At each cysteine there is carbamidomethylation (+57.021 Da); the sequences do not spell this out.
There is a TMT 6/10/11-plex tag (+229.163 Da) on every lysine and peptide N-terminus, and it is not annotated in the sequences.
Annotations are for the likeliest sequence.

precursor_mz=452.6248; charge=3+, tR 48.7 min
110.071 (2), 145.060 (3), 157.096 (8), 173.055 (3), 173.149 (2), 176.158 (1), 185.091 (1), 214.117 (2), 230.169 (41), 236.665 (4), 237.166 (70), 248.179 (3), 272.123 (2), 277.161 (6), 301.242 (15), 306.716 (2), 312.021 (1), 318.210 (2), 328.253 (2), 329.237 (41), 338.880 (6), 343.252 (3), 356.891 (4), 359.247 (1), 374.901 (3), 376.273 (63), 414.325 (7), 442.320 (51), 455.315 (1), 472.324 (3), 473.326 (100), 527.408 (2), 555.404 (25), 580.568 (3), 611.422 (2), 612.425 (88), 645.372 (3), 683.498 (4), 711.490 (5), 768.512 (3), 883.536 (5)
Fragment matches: 376.273 (y1 +K), 473.326 (y2 +P), 237.166 (y2^2), 645.372 (y4 +GD), 329.237 (b1 +V), 442.320 (b2 +L), 555.404 (b3 +L), 612.425 (b4 +G), 711.490 (b5 +V), 768.512 (b6 +G), 883.536 (b7 +D), 359.247 (y1-NH3), 455.315 (y2-H2O), 301.242 (a1), 414.325 (a2), 527.408 (a3), 683.498 (a5), 145.060 (internal GD-CO), 157.096 (internal GV), 173.055 (internal GD), 214.117 (internal GVG), 272.123 (internal VGD), 230.169 (cleaved tag)
Proposed peptides:
- VLLGVGDPK (99%)
Mods: only the fixed ones; Elemental formula: C57[13C]8H112N12[15N]2O16; Monoisotopic mass: 1354.8590 Da; Precursor mass error: -4.7 ppm; Cleavages seen: 8 of 8; Protein match: Nucleolar protein 56 (Nop56, Q9D6Z1); Taxon: Mus musculus

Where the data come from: The sample originates from Mus musculus. The protein sample was treated with trypsin for digestion. Spectra were recorded on Q Exactive Plus using HCD fragmentation.